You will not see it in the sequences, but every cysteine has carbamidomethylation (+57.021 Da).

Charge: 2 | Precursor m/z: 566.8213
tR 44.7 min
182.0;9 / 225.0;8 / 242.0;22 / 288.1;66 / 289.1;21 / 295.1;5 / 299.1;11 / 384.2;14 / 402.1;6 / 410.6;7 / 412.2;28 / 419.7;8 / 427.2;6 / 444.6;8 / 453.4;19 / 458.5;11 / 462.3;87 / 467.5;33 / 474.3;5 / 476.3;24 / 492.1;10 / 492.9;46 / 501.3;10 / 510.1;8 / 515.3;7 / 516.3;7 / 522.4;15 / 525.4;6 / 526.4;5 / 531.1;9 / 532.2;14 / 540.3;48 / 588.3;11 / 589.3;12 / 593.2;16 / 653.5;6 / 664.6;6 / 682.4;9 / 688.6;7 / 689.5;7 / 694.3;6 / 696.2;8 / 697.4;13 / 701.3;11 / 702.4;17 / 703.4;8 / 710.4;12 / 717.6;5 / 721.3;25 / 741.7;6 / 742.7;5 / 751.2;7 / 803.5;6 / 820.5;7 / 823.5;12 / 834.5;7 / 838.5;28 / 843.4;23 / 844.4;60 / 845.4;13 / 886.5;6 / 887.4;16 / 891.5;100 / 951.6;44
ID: LQGLKPNSLY (confident, 99%)
Formula: C52H85N13O15
Calculated monoisotopic mass: 1131.6288 Da
Mass error: -0.7 ppm
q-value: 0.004
Neutral mass: 1131.628 Da
Termini: one end was not made by the enzyme
Residues the ladder does not order: L1-Q2, P6-S8
Fragment annotation:
182.0;9 y1 / 225.0;8 b2-NH3 / 242.0;22 b2 / 288.1;66 n/a / 289.1;21 n/a / 295.1;5 y2 / 299.1;11 b3 / 384.2;14 a4 / 402.1;6 n/a / 410.6;7 n/a / 412.2;28 b4 / 419.7;8 b8++ / 427.2;6 n/a / 444.6;8 n/a / 453.4;19 n/a / 458.5;11 n/a / 462.3;87 n/a / 467.5;33 n/a / 474.3;5 n/a / 476.3;24 b9++ / 492.1;10 n/a / 492.9;46 n/a / 501.3;10 n/a / 510.1;8 n/a / 515.3;7 n/a / 516.3;7 n/a / 522.4;15 b5-H2O / 525.4;6 n/a / 526.4;5 n/a / 531.1;9 n/a / 532.2;14 n/a / 540.3;48 b5 / 588.3;11 n/a / 589.3;12 n/a / 593.2;16 y5 / 653.5;6 n/a / 664.6;6 n/a / 682.4;9 n/a / 688.6;7 n/a / 689.5;7 n/a / 694.3;6 n/a / 696.2;8 n/a / 697.4;13 n/a / 701.3;11 n/a / 702.4;17 n/a / 703.4;8 n/a / 710.4;12 n/a / 717.6;5 n/a / 721.3;25 y6 / 741.7;6 n/a / 742.7;5 n/a / 751.2;7 n/a / 803.5;6 n/a / 820.5;7 b8-H2O / 823.5;12 n/a / 834.5;7 y7 / 838.5;28 b8 / 843.4;23 n/a / 844.4;60 n/a / 845.4;13 n/a / 886.5;6 n/a / 887.4;16 n/a / 891.5;100 y8 / 951.6;44 b9

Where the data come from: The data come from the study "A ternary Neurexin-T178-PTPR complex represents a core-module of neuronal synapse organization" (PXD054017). Species in the dataset: Mus musculus and Rattus norvegicus. Protein digestion was performed with trypsin. Fragments were measured at unit resolution, so match them within 0.5 m/z.